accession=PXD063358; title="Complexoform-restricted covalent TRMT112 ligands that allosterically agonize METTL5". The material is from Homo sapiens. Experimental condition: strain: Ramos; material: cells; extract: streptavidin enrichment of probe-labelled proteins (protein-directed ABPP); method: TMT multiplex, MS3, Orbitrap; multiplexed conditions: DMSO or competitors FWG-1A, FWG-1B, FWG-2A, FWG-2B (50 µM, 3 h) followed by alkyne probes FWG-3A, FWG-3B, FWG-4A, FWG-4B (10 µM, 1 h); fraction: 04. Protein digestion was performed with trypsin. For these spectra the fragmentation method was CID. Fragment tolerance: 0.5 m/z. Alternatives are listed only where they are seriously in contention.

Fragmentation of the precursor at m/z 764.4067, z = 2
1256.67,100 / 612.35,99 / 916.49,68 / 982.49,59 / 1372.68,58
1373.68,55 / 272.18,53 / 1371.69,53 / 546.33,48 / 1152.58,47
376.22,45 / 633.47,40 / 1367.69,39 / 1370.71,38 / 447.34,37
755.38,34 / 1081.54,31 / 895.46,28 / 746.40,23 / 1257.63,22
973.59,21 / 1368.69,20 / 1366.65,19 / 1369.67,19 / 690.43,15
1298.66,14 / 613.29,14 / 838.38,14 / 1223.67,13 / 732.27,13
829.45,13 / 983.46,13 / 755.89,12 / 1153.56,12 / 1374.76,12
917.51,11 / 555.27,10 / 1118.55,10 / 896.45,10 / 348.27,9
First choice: [+304.2071]-AAVSGPEGPGEPR
Estimated probability: 0.99
Modified residues: a TMTpro tag on the N-terminus | Molecular formula: C59[13C]7H107N17[15N]2O22 | Explained intensity: 67% | Species: Homo sapiens | Precursor neutral mass: 1526.799 Da | Order not shown by the fragments: P6-E7, P9-E11, P12-R13
Assigned peaks: 272.18 = y2, 348.27 = a1, 376.22 = b1, 447.34 = b2, 546.33 = b3, 555.27 = y5, 612.35 = y6, 613.29 = y6 13C, 633.47 = b4, 690.43 = b5, 755.38 = parent-H2O++, 838.38 = y8, 895.46 = y9, 896.45 = y9 13C, 916.49 = b7, 917.51 = b7 13C, 973.59 = b8, 982.49 = y10, 983.46 = y10 13C, 1081.54 = y11, 1152.58 = y12, 1153.56 = y12 13C, 1256.67 = b11, 1257.63 = b11 13C